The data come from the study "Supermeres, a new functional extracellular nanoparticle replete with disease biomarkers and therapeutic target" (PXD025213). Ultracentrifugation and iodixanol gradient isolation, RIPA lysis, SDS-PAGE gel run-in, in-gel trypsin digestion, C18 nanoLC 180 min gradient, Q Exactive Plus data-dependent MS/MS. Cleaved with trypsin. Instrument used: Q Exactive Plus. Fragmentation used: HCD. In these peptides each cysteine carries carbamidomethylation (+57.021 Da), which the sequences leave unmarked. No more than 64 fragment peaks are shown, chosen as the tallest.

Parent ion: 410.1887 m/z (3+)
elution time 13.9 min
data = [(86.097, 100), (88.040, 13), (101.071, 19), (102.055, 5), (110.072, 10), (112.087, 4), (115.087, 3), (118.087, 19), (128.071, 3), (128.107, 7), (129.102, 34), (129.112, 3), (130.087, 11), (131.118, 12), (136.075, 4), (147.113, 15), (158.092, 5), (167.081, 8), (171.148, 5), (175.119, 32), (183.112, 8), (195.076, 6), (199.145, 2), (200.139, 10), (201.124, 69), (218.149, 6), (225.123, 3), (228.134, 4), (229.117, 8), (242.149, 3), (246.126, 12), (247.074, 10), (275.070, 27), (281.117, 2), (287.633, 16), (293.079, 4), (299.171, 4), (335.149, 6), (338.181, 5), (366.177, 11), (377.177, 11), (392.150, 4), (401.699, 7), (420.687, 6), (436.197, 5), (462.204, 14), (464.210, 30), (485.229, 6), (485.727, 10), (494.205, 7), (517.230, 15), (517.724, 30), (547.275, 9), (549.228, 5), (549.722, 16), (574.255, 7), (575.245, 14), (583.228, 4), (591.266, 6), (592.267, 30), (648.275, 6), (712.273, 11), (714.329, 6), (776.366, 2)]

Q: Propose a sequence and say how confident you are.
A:
#1 LQM(ox)KEM(ox)TCR: 0.99

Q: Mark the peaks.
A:
86.10  imm L/I
101.07  imm Q
102.06  imm E
112.09  imm R-NH3
129.11  imm R
158.09  y1-NH3
175.12  y1
225.12  b2-NH3
242.15  b2
335.15  y2
420.69  y6++
436.20  y3
462.20  y7-CH4SO++
494.21  y7++
549.23  y8-H2O++
549.72  y8-NH3++
583.23  y4
648.28  y5-CH4SO
712.27  y5
776.37  y6-CH4SO

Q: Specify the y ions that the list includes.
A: y1, y2, y3, y4, y5, y6 and y7.

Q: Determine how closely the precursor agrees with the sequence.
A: Theoretical m/z = 410.1876, thus error = +2.7 ppm.

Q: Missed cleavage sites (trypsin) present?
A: No cut occurred after K4, so the count is 1.